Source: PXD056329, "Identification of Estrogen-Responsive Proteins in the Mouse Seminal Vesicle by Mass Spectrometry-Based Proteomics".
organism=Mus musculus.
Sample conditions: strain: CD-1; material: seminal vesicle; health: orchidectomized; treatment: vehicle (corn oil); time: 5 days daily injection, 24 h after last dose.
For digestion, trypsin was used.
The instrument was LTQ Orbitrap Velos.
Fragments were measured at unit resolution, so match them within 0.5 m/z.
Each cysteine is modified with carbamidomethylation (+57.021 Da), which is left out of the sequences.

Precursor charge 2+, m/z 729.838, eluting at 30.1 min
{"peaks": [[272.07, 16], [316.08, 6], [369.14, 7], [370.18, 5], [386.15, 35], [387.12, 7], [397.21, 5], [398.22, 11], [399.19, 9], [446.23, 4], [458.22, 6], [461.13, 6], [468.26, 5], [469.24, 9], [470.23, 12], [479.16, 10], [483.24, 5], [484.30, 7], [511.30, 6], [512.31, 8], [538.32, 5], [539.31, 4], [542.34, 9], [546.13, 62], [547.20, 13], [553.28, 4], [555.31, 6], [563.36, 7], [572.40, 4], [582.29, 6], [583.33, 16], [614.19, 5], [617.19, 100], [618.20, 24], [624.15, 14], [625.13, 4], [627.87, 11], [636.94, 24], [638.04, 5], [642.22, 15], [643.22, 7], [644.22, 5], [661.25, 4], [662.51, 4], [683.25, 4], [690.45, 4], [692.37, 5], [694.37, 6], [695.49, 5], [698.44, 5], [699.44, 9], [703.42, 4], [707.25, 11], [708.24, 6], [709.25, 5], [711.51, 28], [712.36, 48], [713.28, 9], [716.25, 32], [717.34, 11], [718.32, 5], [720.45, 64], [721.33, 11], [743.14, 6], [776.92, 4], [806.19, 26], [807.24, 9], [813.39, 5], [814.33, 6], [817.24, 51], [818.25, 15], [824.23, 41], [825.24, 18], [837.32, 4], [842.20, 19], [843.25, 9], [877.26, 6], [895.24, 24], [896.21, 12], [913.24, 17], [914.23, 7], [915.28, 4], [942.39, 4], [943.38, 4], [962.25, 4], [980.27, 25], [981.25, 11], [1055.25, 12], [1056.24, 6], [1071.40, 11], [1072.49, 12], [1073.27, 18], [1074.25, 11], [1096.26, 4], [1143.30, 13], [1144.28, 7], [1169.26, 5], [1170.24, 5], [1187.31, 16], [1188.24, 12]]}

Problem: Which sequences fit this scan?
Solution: SVEYYTVACNPR
Confidence in the match: 99%
Competing matches: none

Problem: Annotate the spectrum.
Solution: 272.07 is y2; 316.08 is b3; 369.14 is y3-NH3; 386.15 is y3; 387.12 is y3 M+1; 461.13 is b4-H2O; 479.16 is b4; 546.13 is y4; 547.20 is y4 M+1; 614.19 is a5; 617.19 is y5; 618.20 is y5 M+1; 624.15 is b5-H2O; 625.13 is b5-H2O M+1; 636.94 is y10++; 642.22 is b5; 643.22 is b5 M+1; 716.25 is y6; 717.34 is y6 M+1; 720.45 is parent-H2O++; 743.14 is b6; 817.24 is y7; 818.25 is y7 M+1; 824.23 is b7-H2O; 825.24 is b7-H2O M+1; 842.20 is b7; 843.25 is b7 M+1; 895.24 is b8-H2O; 896.21 is b8-H2O M+1; 913.24 is b8; 914.23 is b8 M+1; 962.25 is y8-H2O; 980.27 is y8; 981.25 is y8 M+1; 1055.25 is b9-H2O; 1056.24 is b9-H2O M+1; 1073.27 is b9; 1074.25 is b9 M+1; 1143.30 is y9; 1144.28 is y9 M+1; 1187.31 is b10; 1188.24 is b10 M+1

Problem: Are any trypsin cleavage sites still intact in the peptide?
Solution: None present.

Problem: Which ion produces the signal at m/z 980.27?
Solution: m/z 980.27: y8, the last 8 residues (YTVACNPR), charge 1+.

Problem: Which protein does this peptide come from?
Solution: Eosinophil cationic-type ribonuclease 3 (Ear3, O35290), residues 126 to 137; the same sequence is also encoded elsewhere (other genes: 1).